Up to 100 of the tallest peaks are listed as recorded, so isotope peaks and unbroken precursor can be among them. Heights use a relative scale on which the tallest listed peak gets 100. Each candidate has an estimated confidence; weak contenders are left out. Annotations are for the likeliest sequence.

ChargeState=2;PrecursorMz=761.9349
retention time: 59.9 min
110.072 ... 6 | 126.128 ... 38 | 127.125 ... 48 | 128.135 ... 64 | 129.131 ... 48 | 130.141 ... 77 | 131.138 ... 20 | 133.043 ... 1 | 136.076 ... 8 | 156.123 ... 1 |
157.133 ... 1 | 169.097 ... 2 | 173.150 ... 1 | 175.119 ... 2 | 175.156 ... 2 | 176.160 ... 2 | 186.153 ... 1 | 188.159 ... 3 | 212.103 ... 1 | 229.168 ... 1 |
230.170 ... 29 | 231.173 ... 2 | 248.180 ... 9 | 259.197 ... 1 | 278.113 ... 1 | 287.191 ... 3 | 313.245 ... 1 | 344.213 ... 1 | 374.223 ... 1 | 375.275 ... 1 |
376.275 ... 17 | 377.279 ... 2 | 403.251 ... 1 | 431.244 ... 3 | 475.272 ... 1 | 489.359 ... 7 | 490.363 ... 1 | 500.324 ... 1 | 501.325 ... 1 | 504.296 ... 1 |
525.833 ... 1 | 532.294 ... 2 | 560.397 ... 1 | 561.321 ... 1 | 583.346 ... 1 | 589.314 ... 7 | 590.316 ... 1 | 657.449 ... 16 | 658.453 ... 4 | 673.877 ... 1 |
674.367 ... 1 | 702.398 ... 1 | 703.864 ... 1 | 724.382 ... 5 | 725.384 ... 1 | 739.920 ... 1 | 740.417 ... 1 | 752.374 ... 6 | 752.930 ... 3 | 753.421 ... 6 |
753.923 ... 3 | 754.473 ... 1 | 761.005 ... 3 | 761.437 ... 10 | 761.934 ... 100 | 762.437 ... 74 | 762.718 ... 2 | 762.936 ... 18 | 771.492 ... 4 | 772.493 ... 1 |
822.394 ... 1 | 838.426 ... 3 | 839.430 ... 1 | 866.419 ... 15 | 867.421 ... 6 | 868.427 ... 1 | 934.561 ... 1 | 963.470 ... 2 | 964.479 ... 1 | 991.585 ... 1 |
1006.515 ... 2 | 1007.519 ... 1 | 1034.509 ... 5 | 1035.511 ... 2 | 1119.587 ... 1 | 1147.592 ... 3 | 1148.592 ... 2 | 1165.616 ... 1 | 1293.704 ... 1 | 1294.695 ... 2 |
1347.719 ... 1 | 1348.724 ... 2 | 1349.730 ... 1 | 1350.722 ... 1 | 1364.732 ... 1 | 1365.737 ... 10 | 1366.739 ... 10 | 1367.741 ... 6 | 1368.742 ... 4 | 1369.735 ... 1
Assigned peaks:
m/z 126.128: reporter ion
m/z 127.125: reporter ion
m/z 128.135: reporter ion
m/z 129.131: reporter ion
m/z 130.141: reporter ion
m/z 131.138: reporter ion
m/z 136.076: immonium Y
m/z 169.097: internal PA
m/z 212.103: internal NP
m/z 230.170: intact tag
m/z 231.173: intact tag M+1
m/z 259.197: a1
m/z 278.113: internal YN
m/z 287.191: b1
m/z 344.213: b2
m/z 376.275: y1
m/z 377.279: y1 M+1
m/z 403.251: a3
m/z 431.244: b3
m/z 489.359: y2
m/z 490.363: y2 M+1
m/z 504.296: a4
m/z 532.294: b4
m/z 560.397: y3
m/z 561.321: a5
m/z 589.314: b5
m/z 590.316: b5 M+1
m/z 657.449: y4
m/z 658.453: y4 M+1
m/z 724.382: a6
m/z 725.384: a6 M+1
m/z 752.374: b6
m/z 752.930: p-H2O(2+)
m/z 753.421: p-NH3(2+)
m/z 753.923: p-NH3(2+) M+1
m/z 761.934: p(2+)
m/z 762.437: p(2+) M+1
m/z 762.936: p(2+) M+2
m/z 771.492: y5
m/z 772.493: y5 M+1
m/z 838.426: a7
m/z 839.430: a7 M+1
m/z 866.419: b7
m/z 867.421: b7 M+1
m/z 868.427: b7 M+2
m/z 934.561: y6
m/z 963.470: b8
m/z 964.479: b8 M+1
m/z 991.585: y7
m/z 1006.515: a9
m/z 1007.519: a9 M+1
m/z 1034.509: b9
m/z 1035.511: b9 M+1
m/z 1147.592: b10
m/z 1148.592: b10 M+1
Candidates, best first:
- [+229.1629]-GGSTGYNPALK[+229.1629] (almost certain, 99%)
Chemical formula: C62[13C]8H113N15[15N]2O20; Calculated mass: 1521.8557 Da; Precursor error: -0.3 ppm; Share of listed intensity explained: 87%; Cleavages seen: 10 of 10; Peptide ends: one end was not made by the enzyme; Order not fixed by the main ion series: none

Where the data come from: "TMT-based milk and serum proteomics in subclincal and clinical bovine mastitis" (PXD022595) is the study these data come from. The analysed material came from Bos taurus. The sample: material: serum. The proteins underwent trypsin digestion. Acquisition was done on Q Exactive.